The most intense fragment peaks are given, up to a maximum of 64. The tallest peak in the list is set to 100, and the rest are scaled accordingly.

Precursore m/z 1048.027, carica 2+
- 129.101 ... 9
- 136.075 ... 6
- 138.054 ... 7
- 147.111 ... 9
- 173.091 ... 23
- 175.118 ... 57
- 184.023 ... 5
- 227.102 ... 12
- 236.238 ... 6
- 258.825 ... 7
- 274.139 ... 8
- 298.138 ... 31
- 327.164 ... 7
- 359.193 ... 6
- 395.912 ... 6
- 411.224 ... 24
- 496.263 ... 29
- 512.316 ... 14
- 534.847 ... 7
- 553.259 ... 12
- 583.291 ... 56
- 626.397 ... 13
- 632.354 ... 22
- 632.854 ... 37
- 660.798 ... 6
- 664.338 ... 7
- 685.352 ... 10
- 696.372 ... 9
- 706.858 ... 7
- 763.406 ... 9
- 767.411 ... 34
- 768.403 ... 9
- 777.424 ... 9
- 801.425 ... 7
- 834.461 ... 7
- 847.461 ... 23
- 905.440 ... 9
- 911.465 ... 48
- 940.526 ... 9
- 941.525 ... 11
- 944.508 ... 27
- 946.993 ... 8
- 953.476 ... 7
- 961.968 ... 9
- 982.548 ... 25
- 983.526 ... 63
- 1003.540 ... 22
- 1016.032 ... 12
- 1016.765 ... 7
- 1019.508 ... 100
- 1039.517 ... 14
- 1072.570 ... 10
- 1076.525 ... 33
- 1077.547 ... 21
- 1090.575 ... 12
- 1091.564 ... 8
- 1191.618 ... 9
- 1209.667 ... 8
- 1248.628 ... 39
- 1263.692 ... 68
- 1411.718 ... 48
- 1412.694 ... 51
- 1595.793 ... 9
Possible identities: {"TATPEAIYGTSHVAISPSHR": 0.99}
Formula: C91H143N27O30
Calculated mass: 2094.0494 Da
Protein: Leucine--tRNA ligase, mitochondrial (LARS2, Q15031)
Protein positions: 300-319
Neutral mass: 2094.039 Da
Ion assignments:
imm. Y 136.075
b(2) 173.091
y(1) 175.118
b(3) 274.139
int. PEA 298.138
int. PEAI 411.224
y(4) 496.263
b(6)-H2O 553.259
y(5) 583.291
y(6) 696.372
y(7) 767.411
y(17)++ 911.465
y(18)-NH3++ 953.476
y(9) 1003.540
precursor-NH3++ 1039.517
y(10)-H2O 1072.570
y(10) 1090.575
y(11) 1191.618
y(12) 1248.628
y(13) 1411.718

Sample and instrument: The biological source of the sample is Homo sapiens. Sample details: run type: fraction series; strain: MHCC97H; material: cells; health: hepatocellular carcinoma; method: Q Exactive, data-dependent LC-MS/MS. Fragmentation mode: HCD.